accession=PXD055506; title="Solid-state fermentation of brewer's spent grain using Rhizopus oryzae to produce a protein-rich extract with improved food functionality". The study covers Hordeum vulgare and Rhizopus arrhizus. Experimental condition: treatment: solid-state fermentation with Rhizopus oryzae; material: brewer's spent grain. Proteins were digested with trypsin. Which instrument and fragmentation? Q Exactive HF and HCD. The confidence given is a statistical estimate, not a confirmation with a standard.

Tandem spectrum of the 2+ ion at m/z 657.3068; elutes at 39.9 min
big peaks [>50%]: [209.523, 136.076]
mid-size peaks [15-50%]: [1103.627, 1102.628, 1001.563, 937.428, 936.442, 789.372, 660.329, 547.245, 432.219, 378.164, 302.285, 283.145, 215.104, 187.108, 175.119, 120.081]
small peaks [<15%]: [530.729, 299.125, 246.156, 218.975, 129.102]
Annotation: 175.119 -> y1 +R, 246.156 -> y2 +A, 432.219 -> y4 +GE, 547.245 -> y5 +N(deam), 660.329 -> y6 +L, 789.372 -> y7 +E, 936.442 -> y8 +F, 215.104 -> b2 +DV, 378.164 -> b3 +Y, 187.108 -> a2, 120.081 -> Imm-F, 136.076 -> Imm-Y
Ranking:
* DVYFELN(deam)GEAR (prob. 99%)
Formula: C58H84N14O21
Mass error: +4.2 ppm
Bond coverage: 8 of 10
Measured neutral mass: 1312.599 Da
Order taken from the database: D1-V2, G8-E9